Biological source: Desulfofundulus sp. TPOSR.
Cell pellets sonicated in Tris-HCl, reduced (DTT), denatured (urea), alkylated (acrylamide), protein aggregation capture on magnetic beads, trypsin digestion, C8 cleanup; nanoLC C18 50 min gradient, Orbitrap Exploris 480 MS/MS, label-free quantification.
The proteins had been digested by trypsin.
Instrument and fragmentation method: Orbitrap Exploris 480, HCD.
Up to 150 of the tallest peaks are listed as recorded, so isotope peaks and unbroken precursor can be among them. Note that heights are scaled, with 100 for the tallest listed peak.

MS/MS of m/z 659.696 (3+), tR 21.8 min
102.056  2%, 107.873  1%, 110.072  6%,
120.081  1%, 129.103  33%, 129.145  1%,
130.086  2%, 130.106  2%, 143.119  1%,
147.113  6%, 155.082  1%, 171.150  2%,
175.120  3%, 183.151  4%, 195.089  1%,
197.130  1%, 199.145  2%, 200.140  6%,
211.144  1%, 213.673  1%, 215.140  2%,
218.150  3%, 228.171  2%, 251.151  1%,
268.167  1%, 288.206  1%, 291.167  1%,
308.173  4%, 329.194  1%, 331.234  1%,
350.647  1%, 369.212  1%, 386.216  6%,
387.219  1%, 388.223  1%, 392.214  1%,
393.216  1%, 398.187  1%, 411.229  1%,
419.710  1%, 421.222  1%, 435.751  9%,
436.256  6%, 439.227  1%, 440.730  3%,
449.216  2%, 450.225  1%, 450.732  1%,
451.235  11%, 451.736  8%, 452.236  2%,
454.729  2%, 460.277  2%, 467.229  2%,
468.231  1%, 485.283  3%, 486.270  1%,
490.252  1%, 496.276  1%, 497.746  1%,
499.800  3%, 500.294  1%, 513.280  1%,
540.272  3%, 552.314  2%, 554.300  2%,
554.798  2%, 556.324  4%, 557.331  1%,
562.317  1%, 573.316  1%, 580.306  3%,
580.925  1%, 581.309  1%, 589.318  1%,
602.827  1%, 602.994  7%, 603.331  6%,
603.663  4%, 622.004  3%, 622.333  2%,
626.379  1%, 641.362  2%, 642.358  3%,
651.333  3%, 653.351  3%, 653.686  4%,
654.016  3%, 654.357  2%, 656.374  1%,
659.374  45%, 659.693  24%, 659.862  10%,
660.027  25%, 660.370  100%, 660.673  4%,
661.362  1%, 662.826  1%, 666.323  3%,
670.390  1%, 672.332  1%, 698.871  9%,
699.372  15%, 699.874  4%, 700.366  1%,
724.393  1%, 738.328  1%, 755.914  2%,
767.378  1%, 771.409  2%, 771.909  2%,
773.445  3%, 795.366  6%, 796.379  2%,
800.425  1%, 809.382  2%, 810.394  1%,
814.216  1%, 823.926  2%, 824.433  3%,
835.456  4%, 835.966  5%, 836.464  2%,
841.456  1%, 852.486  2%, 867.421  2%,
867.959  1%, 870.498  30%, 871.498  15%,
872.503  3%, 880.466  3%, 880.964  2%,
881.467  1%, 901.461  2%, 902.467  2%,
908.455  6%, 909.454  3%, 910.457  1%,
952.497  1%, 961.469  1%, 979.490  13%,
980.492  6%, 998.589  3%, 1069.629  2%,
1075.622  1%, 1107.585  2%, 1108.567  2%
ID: LGHKDDEIAKPLAEELAK (prob. 99%)
Modifications: none
Formula: C87H145N23O29
Matched intensity: 49%
Bonds covered: 15 of 17
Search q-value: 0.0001
Measured neutral mass: 1976.066 Da
What each peak is: 129.103: y_1-H2O; 870.498: y_8; 660.027: precursor+++ M+1; 659.693: precursor+++; 871.498: y_8 M+1; 979.490: b_9; 435.751: y_8++; 602.994: y_16+++; 908.455: b_8; 436.256: y_8++ M+1; 200.140: y_2-H2O; 795.366: b_7; 980.492: b_9 M+1; 147.113: y_1; 603.331: y_16+++ M+1; 110.072: immonium H; 653.686: precursor-H2O+++; 835.456: y_15++; 603.663: y_16+++ M+2; 308.173: b_3; 183.151: internal PL-CO; 773.445: y_7; 654.016: precursor-H2O+++ M+1; 909.454: b_8 M+1; 540.272: internal PLAEE; 622.004: y_17+++; 653.351: internal PLAEEL; 824.433: b_15++ M+1; 666.323: b_6; 499.800: y_9++; 872.503: y_8 M+2; 218.150: y_2; 998.589: y_9; 880.466: b_16++; 823.926: b_15++; 622.333: y_17+++ M+1; 454.729: b_8++; 554.798: b_10++ M+1; 130.086: y_1-NH3; 771.909: y_14++ M+1; 771.409: y_14++; 654.357: precursor-H2O+++ M+2; 880.964: b_16++ M+1; 130.106: y_1-H2O M+1; 102.056: immonium E; 1107.585: b_10; 460.277: y_4; 554.300: b_10++; 1069.629: y_10; 852.486: y_8-H2O; 589.318: y_5; 331.234: y_3; 910.457: b_8 M+2; 881.467: b_16++ M+2; 143.119: a_2; 211.144: internal PL; 656.374: y_12++; 411.229: internal PLAE; 602.827: b_11++; 398.187: b_7++; 961.469: b_9-H2O; 195.089: internal GH; 490.252: b_9++